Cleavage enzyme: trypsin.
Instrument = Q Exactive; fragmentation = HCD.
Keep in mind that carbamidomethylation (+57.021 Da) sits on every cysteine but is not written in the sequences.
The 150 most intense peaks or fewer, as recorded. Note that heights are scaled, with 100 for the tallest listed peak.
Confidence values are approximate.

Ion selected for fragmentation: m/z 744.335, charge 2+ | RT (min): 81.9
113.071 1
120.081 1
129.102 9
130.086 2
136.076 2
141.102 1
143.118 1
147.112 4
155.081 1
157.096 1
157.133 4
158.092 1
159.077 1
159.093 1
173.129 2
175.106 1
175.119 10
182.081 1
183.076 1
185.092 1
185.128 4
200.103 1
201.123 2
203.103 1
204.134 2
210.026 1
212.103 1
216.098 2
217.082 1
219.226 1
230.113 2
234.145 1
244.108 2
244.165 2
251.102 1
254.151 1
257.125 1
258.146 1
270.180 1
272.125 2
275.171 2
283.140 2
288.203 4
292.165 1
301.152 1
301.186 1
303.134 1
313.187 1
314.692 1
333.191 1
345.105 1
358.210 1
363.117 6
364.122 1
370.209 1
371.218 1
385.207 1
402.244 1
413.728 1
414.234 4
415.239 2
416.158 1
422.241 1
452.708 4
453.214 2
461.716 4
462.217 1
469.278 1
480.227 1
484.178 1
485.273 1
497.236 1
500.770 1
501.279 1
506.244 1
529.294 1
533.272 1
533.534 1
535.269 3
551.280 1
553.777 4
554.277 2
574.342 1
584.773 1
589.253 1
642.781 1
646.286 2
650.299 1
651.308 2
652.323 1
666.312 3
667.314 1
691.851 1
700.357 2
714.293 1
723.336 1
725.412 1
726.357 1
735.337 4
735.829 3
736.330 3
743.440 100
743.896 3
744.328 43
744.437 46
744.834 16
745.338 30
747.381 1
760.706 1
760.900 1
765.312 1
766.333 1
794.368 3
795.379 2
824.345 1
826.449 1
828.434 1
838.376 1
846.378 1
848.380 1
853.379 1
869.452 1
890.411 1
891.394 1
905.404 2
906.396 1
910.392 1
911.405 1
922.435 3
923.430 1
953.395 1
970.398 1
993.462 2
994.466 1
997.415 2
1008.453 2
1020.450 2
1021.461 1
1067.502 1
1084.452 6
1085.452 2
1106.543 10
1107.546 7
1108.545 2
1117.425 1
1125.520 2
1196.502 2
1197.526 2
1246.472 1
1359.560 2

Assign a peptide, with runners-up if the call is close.
KYGMGSVDN[Deamidated]ATSEK (confidence 0.99)

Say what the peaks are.
ion	m/z
y1-H2O+	129.10
y1-NH3+	130.09
immonium Y	136.08
y1+	147.11
y2-H2O+	258.15
b2+	292.17
b4+	480.23
y5+	535.27
y6+	650.30
b7+	723.34
parent-H2O++	735.34
parent-NH3++	735.83
parent-NH3++ iso1	736.33
parent++	744.33
parent++ iso1	744.83
y7+	765.31
b8+	838.38
y8-H2O+	846.38
b9+	953.40
y10+	1008.45
y12+	1196.50
y13+	1359.56

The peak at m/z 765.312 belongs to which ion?
The peak at m/z 765.312 is y7+: the last 7 residues (DNATSEK), charge 1+.

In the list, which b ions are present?
b2, b4, b7, b8 and b9.